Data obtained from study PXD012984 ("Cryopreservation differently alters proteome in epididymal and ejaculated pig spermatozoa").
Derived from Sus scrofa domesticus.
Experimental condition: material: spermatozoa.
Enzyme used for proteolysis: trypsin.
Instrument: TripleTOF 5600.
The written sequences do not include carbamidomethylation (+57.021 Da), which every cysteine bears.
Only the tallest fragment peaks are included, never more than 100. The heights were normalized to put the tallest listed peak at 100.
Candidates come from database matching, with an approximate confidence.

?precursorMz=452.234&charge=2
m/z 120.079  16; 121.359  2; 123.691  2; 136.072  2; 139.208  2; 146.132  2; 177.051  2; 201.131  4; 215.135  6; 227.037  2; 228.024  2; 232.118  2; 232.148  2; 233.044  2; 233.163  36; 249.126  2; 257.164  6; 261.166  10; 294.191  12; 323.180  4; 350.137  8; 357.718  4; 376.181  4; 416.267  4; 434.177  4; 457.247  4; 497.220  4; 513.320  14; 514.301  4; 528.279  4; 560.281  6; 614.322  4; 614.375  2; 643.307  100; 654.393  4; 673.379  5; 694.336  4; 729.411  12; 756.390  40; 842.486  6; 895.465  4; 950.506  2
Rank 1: FIDAYFK (prob. 80%) / something unlisted (prob. 20%)
Interpreted peaks:
m/z 120.079: immonium F
m/z 233.163: a2
m/z 376.181: b3
m/z 457.247: y3
m/z 528.279: y4
m/z 643.307: y5
m/z 756.390: y6